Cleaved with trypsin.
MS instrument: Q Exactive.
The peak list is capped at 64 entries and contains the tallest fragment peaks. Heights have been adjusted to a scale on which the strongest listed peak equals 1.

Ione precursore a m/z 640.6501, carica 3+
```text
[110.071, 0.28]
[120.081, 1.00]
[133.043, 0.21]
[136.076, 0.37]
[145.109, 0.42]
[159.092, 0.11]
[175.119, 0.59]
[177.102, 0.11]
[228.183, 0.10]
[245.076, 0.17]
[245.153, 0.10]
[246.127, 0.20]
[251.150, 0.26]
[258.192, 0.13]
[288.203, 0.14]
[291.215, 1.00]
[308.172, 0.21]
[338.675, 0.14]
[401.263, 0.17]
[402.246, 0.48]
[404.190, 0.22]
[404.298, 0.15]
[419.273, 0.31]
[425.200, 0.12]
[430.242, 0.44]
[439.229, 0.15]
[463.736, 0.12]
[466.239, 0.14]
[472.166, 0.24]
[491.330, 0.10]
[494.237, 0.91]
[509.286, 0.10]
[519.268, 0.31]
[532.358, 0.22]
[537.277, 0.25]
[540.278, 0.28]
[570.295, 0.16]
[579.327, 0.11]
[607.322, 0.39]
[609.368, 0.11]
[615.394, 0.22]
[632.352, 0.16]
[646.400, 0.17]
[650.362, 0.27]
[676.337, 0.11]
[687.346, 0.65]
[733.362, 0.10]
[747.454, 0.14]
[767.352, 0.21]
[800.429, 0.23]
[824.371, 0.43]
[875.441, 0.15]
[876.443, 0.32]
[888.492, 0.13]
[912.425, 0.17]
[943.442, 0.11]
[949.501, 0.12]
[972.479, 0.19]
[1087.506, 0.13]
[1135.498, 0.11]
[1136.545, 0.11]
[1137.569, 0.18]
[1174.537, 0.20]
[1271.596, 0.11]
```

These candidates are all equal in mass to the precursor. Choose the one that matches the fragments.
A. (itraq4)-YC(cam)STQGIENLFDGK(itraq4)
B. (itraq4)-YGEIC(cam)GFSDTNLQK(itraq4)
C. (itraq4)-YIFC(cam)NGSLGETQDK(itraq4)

The answer is B.

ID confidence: 0.99
Fragment annotation: 291.22 is y(1), 419.27 is y(2), 532.36 is y(3), 646.40 is y(4), 747.45 is y(5), 949.50 is y(7), 308.17 is b(1), 494.24 is b(3), 607.32 is b(4), 767.35 is b(5), 824.37 is b(6), 401.26 is y(2)-H2O, 402.25 is y(2)-NH3, 540.28 is y(8)-NH3++, 466.24 is a(3), 579.33 is a(4), 120.08 is immonium F, 133.04 is immonium C(cam), 136.08 is immonium Y, 145.11 is cleaved tag